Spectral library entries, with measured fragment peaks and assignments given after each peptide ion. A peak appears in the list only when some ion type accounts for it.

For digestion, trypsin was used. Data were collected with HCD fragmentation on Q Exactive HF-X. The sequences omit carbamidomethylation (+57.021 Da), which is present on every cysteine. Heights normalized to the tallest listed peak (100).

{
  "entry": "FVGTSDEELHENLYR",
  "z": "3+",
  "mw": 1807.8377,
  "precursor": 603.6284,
  "mz": [102.057, 110.073, 120.083, 136.078, 159.079, 175.122, 219.152, 247.147, 338.186, 416.215, 565.317, 592.795, 601.802, 659.316, 694.360, 702.832, 753.358, 772.862, 781.868, 831.419, 944.506, 1073.551],
  "intensity": [5, 4, 100, 5, 5, 11, 95, 19, 6, 5, 10, 4, 5, 5, 16, 15, 5, 14, 51, 31, 12, 6],
  "assignment": ["imm(E)", "imm(H)", "imm(F)", "imm(Y)", "GT internal", "y1", "a2", "b2", "y2", "y6²⁺", "y4", "y9-H2O²⁺", "y9²⁺", "y10²⁺", "y5", "y11²⁺", "y12²⁺", "y13-H2O²⁺", "y13²⁺", "y6", "y7", "y8"]
}
Chance of being right: 99%